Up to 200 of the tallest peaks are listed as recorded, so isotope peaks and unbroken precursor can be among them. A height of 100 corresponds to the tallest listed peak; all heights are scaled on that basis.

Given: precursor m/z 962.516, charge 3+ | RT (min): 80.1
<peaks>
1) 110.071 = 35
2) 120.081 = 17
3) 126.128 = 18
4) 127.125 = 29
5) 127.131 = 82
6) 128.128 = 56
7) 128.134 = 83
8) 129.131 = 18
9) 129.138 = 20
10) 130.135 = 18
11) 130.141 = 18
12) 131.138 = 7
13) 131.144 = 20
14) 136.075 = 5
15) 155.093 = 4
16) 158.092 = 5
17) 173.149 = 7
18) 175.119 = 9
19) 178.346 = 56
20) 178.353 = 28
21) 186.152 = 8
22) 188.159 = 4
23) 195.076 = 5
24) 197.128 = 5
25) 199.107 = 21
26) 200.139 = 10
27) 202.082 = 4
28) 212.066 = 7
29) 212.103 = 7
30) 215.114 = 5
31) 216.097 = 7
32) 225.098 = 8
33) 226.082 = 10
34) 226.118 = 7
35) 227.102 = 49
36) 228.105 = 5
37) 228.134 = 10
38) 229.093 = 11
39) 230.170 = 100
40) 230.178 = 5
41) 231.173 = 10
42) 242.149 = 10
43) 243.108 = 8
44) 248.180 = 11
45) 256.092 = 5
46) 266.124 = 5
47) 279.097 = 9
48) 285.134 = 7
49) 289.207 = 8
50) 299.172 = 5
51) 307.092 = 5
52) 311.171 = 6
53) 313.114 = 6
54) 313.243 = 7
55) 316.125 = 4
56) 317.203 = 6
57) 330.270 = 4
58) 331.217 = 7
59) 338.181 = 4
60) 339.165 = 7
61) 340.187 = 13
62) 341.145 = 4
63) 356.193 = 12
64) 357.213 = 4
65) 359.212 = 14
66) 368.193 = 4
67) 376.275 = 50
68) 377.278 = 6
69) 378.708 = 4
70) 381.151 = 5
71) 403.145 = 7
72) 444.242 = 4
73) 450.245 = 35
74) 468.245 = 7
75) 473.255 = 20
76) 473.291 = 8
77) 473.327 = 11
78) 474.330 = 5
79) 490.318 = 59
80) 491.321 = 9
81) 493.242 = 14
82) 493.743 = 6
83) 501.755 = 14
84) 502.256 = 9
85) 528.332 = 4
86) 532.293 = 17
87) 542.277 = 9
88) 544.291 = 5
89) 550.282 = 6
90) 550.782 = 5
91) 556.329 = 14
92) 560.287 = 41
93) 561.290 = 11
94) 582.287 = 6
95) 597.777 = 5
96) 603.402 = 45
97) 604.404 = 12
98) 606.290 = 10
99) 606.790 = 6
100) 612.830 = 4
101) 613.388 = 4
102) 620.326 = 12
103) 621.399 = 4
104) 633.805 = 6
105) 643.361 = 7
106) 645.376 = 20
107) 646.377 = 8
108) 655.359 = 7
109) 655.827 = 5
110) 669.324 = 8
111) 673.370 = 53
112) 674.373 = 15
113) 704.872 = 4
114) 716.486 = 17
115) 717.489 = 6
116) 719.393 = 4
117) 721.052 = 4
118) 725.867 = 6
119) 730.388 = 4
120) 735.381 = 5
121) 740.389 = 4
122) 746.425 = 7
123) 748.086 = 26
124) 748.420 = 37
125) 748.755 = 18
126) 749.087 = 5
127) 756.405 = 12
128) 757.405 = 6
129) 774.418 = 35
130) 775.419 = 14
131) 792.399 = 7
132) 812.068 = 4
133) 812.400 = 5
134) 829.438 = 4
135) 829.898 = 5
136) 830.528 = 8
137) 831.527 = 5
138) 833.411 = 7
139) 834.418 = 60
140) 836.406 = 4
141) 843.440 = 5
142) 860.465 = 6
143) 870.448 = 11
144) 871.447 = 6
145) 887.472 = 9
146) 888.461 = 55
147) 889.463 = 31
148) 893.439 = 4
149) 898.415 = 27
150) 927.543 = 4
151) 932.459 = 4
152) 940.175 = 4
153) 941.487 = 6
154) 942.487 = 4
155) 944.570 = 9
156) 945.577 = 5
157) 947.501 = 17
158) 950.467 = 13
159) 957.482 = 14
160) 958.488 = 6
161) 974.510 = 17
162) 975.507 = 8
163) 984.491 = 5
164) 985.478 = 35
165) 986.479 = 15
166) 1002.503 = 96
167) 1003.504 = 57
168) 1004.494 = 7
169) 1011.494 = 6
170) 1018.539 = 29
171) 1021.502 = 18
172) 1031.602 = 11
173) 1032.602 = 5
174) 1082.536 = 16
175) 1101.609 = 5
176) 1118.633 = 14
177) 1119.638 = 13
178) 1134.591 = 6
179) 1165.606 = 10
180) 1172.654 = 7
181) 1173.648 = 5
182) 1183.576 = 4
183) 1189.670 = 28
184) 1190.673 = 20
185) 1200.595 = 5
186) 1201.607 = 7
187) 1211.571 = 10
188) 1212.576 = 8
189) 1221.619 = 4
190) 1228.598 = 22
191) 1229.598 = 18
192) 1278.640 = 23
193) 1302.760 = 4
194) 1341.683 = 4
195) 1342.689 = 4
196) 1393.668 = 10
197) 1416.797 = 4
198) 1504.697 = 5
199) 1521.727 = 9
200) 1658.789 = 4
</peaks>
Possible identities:
* [TMT6plex]-ENSLTNNPELQNIASSNNLLNK[TMT6plex] (0.99)
Modifications: a TMT 6/10/11-plex tag on the N-terminus and a TMT 6/10/11-plex tag on K22 | Intensity explained: 63% | Backbone bonds with an ion: 20 of 21 | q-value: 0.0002 | Organism: Homo sapiens | Precursor neutral mass: 2884.526 Da | Residues whose order the peaks leave open: P8-E9
Peak identities: y1 +K[TMT6plex] 376.275, y2 +N 490.318, y3 +L 603.402, y4 +L 716.486, y5 +N 830.528, y6 +N 944.570, y7 +S 1031.602, y8 +S 1118.633, y9 +A 1189.670, y10 +I 1302.760, y11 +N 1416.797, b1 +[TMT6plex]-E 359.212, b2 +N 473.255, b3 +S 560.287, b4 +L 673.370, b5 +T 774.418, b6 +N 888.461, b7 +N 1002.503, b9 +PE 1228.598, b10 +L 1341.683, y2-NH3 473.291, y6-NH3 927.543, y8-NH3 1101.609, y9-NH3 1172.654, b3-H2O 542.277, b4-H2O 655.359, b5-H2O 756.405, b6-H2O 870.448, b7-H2O 984.491, b7-NH3 985.478, b8-NH3 1082.536, b9-NH3 1211.571, a1 331.217, a3 532.293, a4 645.376, a5 746.425, a6 860.465, a7 974.510, internal-PE-CO 199.107, internal-NI-CO 200.139, internal-NS 202.082, internal-NP 212.103, internal-QN-CO 215.114, internal-TN 216.097, internal-PE 227.102, internal-NI 228.134, internal-NN 229.093, internal-LQ 242.149, internal-QN 243.108, internal-NIA 299.172, internal-SNN 316.125, internal-PEL 340.187, internal-NPE 341.145, internal-LQN 356.193, internal-PELQ 468.245, internal-PELQN 582.287, cleaved tag 230.170, reporter ion 126.128, reporter ion 127.125, reporter ion 127.131, reporter ion 128.128, reporter ion 128.134, reporter ion 129.131, reporter ion 129.138, reporter ion 130.135, reporter ion 130.141, reporter ion 131.138, reporter ion 131.144, internal-PE 13C 228.105, cleaved tag 13C 231.173, y1 13C 377.278, y2 13C 491.321, b3 13C 561.290, y3 13C 604.404, a4 13C 646.377, b4 13C 674.373, y4 13C 717.489, b5-H2O 13C 757.405, b5 13C 775.419, y5 13C 831.527, b6-H2O 13C 871.447, b6 13C 889.463, y6 13C 945.577, a7 13C 975.507, b7-NH3 13C 986.479, b7 13C 1003.504, y7 13C 1032.602, y8 13C 1119.638, y9-NH3 13C 1173.648, y9 13C 1190.673, b9-NH3 13C 1212.576, b9 13C 1229.598, b10 13C 1342.689

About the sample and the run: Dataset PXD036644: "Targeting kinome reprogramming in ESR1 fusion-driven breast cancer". The study's record names Homo sapiens and Mus musculus. The sample: material: patient-derived xenograft tumor; clinical group: ER-positive breast cancer; fraction: 04. Proteins were cut into peptides with trypsin. For these measurements the instrument was LTQ Orbitrap and fragmentation was done by HCD.